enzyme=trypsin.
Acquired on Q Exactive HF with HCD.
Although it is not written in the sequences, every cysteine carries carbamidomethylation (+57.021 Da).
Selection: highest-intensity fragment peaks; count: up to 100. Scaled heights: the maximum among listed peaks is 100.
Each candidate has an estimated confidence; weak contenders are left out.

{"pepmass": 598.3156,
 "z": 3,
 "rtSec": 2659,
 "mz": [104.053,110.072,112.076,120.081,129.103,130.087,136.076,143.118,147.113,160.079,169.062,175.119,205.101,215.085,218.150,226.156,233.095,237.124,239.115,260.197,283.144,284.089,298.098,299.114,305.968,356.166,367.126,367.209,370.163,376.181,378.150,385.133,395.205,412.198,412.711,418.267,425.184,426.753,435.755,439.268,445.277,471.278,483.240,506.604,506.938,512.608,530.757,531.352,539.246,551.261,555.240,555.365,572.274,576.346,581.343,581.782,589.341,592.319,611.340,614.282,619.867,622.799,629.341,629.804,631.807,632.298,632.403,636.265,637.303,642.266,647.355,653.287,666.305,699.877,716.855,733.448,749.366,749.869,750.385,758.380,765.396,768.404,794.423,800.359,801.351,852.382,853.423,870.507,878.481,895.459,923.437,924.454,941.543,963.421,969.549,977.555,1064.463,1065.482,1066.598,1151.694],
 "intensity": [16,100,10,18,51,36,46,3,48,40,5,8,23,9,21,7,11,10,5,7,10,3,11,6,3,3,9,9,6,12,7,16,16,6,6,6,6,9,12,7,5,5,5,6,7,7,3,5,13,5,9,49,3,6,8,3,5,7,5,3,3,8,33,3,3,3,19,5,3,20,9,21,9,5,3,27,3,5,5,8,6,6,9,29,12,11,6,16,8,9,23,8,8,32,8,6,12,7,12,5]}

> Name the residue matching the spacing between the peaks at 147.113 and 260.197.
With a residue mass of 113.084, leucine or isoleucine (L/I) matches the gap of 113.084.

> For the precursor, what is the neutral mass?
Neutral mass = 3 × (m/z − 1.00728) = 1791.925 Da.

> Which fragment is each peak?
* 110.072 = imm(H)
* 129.103 = y1-H2O
* 130.087 = y1-NH3
* 147.113 = y1
* 260.197 = y2
* 367.209 = a4
* 370.163 = b7 2+
* 395.205 = b4
* 418.267 = y4
* 426.753 = y8-H2O 2+
* 435.755 = y8 2+
* 471.278 = y9 2+
* 512.608 = y14 3+
* 530.757 = b10 2+
* 531.352 = y5
* 555.240 = b5
* 572.274 = b11-H2O 2+
* 576.346 = y11 2+
* 592.319 = precursor-H2O 3+
* 611.340 = y12-NH3 2+
* 619.867 = y12 2+
* 622.799 = b12-H2O 2+
* 631.807 = b12 2+
* 632.403 = y6
* 642.266 = b6
* 699.877 = y13 2+
* 716.855 = b14 2+
* 733.448 = y7
* 758.380 = b15-H2O 2+
* 768.404 = y14 2+
* 870.507 = y8
* 923.437 = b9
* 941.543 = y9
* 1151.694 = y11

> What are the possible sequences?
SGIHCSPLAHTTLGTLK - 99%
Further peaks fit a co-eluting peptide: KPTGAFYIVAK, charge 2, m/z 597.85; its peaks: y2 218.150, b2 226.156, b7 765.396, b8 878.481, y9 969.549, y10 1066.598